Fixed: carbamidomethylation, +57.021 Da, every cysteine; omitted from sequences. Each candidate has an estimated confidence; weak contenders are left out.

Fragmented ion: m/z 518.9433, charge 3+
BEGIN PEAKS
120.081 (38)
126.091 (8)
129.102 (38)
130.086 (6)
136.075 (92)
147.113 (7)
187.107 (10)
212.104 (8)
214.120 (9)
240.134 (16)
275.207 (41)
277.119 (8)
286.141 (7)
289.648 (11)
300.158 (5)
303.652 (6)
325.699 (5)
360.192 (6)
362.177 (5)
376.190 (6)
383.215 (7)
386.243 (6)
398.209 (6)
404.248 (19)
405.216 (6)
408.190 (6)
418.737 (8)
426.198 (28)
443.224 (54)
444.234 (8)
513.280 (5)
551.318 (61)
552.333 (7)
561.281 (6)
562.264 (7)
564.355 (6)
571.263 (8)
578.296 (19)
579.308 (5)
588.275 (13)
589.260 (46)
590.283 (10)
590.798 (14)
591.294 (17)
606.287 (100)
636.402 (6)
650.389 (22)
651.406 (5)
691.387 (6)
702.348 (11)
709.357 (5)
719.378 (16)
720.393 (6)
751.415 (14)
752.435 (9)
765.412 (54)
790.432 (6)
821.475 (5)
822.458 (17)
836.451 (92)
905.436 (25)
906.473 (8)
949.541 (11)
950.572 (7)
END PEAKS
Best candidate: [+42.0106]-KGTNYLADVFEKK [99%]
PTMs: acetylation on the N-terminus
Elemental formula: C71H111N17O22
Intensity explained: 76%
Bonds covered: 9 of 12
Species: Homo sapiens
Stretches of unproven order: K1-N4
Identified fragments: 147.113 -> y1 | 275.207 -> y2 | 404.248 -> y3 | 551.318 -> y4 | 650.389 -> y5 | 325.699 -> y5^2+ | 765.412 -> y6 | 383.215 -> y6^2+ | 836.451 -> y7 | 418.737 -> y7^2+ | 949.541 -> y8 | 443.224 -> b4 | 606.287 -> b5 | 303.652 -> b5^2+ | 719.378 -> b6 | 360.192 -> b6^2+ | 905.436 -> b8 | 129.102 -> y1-H2O | 130.086 -> y1-NH3 | 386.243 -> y3-H2O | 426.198 -> b4-NH3 | 588.275 -> b5-H2O | 589.260 -> b5-NH3 | 702.348 -> b6-NH3 | 578.296 -> a5 | 277.119 -> int FE | 286.141 -> int ADV | 300.158 -> int LAD | 405.216 -> int FEK | 120.081 -> immonium F | 136.075 -> immonium Y

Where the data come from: Species of origin: Homo sapiens. The proteins had been digested by trypsin. Fragmentation = HCD.